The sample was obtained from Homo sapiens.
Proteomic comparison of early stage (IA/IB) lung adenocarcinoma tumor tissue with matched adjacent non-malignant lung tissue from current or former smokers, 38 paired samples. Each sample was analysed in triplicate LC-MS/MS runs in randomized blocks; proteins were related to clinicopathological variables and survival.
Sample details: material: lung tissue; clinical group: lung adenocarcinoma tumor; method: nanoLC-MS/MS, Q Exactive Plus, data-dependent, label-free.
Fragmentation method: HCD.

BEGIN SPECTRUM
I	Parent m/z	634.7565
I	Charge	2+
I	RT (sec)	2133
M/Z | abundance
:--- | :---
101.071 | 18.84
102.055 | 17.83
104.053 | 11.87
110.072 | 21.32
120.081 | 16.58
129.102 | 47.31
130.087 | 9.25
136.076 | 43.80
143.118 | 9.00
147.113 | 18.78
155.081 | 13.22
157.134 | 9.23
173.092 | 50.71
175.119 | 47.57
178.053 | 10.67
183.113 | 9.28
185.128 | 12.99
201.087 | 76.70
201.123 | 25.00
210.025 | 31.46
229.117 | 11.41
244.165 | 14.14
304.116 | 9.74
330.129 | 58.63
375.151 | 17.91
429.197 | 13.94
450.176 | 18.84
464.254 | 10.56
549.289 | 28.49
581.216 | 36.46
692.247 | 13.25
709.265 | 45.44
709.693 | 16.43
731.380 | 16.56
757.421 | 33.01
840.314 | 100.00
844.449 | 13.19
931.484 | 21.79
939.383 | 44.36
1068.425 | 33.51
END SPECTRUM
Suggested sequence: AEEVMQMC[+57.0215]DR (confidence 0.99)
Modified residues: carbamidomethylation on C8; Formula: C48H81N15O19S3; Intensity explained: 55%; Stretches of unproven order: A1-E2, M5-Q6, C8-D9
Matched peaks: y1 at 175.119, y3 at 450.176, y4 at 581.216, y6 at 840.314, y7 at 939.383, y8 at 1068.425, b2 at 201.087, b3 at 330.129, b4 at 429.197, y5-NH3 at 692.247, a2 at 173.092, int EV-CO at 201.123, int EV at 229.117, imm Q at 101.071, imm E at 102.055, imm M at 104.053